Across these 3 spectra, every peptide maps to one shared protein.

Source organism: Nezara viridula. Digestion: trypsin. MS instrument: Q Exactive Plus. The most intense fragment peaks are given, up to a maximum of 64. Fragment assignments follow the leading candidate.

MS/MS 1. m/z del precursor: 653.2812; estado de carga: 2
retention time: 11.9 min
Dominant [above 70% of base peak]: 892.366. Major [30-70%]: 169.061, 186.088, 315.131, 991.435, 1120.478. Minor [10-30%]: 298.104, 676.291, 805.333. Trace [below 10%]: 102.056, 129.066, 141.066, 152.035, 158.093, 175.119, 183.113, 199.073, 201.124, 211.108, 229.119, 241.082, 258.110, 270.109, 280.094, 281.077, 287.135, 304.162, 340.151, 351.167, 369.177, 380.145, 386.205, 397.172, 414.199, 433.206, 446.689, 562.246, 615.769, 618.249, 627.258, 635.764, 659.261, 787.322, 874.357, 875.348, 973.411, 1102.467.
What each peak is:
mz,ion
175.119,y1+ +R
304.162,y2+ +E
433.206,y3+ +E
562.246,y4+ +E
676.291,y5+ +N
805.333,y6+ +E
892.366,y7+ +S
446.689,y7++
991.435,y8+ +V
1120.478,y9+ +E
186.088,b2+ +GQ
315.131,b3+ +E
414.199,b4+ +V
659.261,y5-NH3+
787.322,y6-H2O+
874.357,y7-H2O+
875.348,y7-NH3+
1102.467,y9-H2O+
615.769,y10-H2O++
169.061,b2-NH3+
298.104,b3-NH3+
397.172,b4-NH3+
158.093,a2+
287.135,a3+
386.205,a4+
201.124,int EV-CO
211.108,int EV-H2O
229.119,int EV
258.110,int QE
102.056,imm(E)
Putative peptide: GQEVSENEEER
Confidence: 0.99

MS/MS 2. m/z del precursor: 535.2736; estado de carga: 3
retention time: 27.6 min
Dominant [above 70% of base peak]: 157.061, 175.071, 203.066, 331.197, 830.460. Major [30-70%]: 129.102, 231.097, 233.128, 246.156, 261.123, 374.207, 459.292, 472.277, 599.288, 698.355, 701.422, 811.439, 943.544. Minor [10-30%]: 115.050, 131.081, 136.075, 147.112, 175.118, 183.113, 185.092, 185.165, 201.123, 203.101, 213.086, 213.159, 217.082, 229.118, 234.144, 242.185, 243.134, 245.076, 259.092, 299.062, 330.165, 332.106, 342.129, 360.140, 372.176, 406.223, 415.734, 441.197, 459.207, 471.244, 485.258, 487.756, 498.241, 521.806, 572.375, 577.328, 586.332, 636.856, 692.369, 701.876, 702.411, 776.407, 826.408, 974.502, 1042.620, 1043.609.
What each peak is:
mz,ion
147.112,y1+ +K
234.144,y2+ +S
331.197,y3+ +P
459.292,y4+ +K
572.375,y5+ +I
701.422,y6+ +E
830.460,y7+ +E
415.734,y7++
943.544,y8+ +I
472.277,y8++
1042.620,y9+ +V
521.806,y9++
586.332,y10++ +E
636.856,y11++ +T
203.066,b2+ +SD
332.106,b3+ +E
129.102,y1-H2O+
577.328,y10-H2O++
692.369,y12-H2O++
175.071,a2+
330.165,int TEV
342.129,int ETE-H2O
360.140,int ETE
372.176,int IEE
459.207,int ETEV
471.244,int EVIE
485.258,int IEEI
Putative peptide: SDETEVIEEIKPSK
Confidence: 0.99

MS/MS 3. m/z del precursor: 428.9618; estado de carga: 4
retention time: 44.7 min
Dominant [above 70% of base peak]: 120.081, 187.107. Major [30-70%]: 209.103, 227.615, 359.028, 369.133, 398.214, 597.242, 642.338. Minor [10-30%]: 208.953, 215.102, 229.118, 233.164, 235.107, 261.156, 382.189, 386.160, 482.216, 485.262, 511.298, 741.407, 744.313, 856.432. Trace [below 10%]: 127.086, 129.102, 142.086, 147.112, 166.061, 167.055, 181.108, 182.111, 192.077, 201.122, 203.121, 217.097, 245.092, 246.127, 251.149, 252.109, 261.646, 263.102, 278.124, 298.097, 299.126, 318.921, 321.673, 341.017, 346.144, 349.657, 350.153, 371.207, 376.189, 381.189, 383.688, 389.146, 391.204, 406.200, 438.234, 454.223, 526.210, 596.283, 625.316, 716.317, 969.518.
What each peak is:
mz,ion
147.112,y1+ +K
261.156,y2+ +N
398.214,y3+ +H
511.298,y4+ +L
642.338,y5+ +M
321.673,y5++
741.407,y6+ +V
371.207,y6++
856.432,y7+ +D
969.518,y8+ +L
485.262,y8++
209.103,b2+ +AH
369.133,b3+ +C[+57.0215]
482.216,b4+ +I
597.242,b5+ +D
299.126,b5++
744.313,b6+ +F
129.102,y1-H2O+
381.189,y3-NH3+
625.316,y5-NH3+
181.108,a2+
454.223,a4+
716.317,a6+
187.107,int DV-CO
201.122,int ID-CO
215.102,int DV
229.118,int ID
235.107,int DF-CO
251.149,int LH
252.109,int HN
263.102,int DF
298.097,int HC[+57.0215]
346.144,int DVM
376.189,int IDF
382.189,int MLH
389.146,int C[+57.0215]ID
526.210,int HC[+57.0215]ID
120.081,imm(F)
Putative peptide: AHC[+57.0215]IDFLDVMLHNK
Confidence: 0.99

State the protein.
Translocation protein SEC62 (NEZAVI_LOCUS7002, A0A9P0MNN4).

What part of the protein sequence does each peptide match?
SDETEVIEEIKPSK (11-24), AHCIDFLDVMLHNK (82-95), GQEVSENEEER (154-164).

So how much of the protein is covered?
Covered residues: 39/377 (10%).